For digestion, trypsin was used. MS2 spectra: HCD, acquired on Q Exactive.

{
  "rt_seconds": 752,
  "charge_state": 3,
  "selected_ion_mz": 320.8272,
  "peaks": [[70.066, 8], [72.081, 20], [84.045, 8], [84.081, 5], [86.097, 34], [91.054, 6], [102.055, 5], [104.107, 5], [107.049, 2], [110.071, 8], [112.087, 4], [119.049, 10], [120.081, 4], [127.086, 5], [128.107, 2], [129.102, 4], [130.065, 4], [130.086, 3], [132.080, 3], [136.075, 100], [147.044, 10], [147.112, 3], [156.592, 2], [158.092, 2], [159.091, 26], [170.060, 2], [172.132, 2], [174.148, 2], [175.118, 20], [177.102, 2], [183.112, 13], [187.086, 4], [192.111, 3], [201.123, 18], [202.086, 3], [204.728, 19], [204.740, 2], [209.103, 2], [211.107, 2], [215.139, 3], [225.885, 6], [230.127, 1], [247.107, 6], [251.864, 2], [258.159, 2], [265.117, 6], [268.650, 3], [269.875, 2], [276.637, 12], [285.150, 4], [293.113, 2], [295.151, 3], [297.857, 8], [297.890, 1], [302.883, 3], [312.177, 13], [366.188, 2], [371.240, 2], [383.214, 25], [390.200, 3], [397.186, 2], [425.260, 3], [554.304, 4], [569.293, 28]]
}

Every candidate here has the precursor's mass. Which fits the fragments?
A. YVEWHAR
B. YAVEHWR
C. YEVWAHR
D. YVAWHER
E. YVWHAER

C; YEVWAHR. Totals of matched b and y ions: 5 for A, 1 for B, 8 for C, 1 for D and 1 for E.

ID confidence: 98%
Peaks accounted for: 175.118 (y1), 312.177 (y2), 156.592 (y2 2+), 383.214 (y3), 192.111 (y3 2+), 569.293 (y4), 285.150 (y4 2+), 293.113 (b2), 158.092 (y1-NH3), 295.151 (y2-NH3), 366.188 (y3-NH3), 276.637 (y4-NH3 2+), 390.200 (y6-H2O 2+), 265.117 (a2), 209.103 (int AH), 72.081 (immonium V), 84.045 (immonium E-H2O), 102.055 (immonium E), 110.071 (immonium H), 112.087 (immonium R-NH3), 136.075 (immonium Y), 159.091 (immonium W)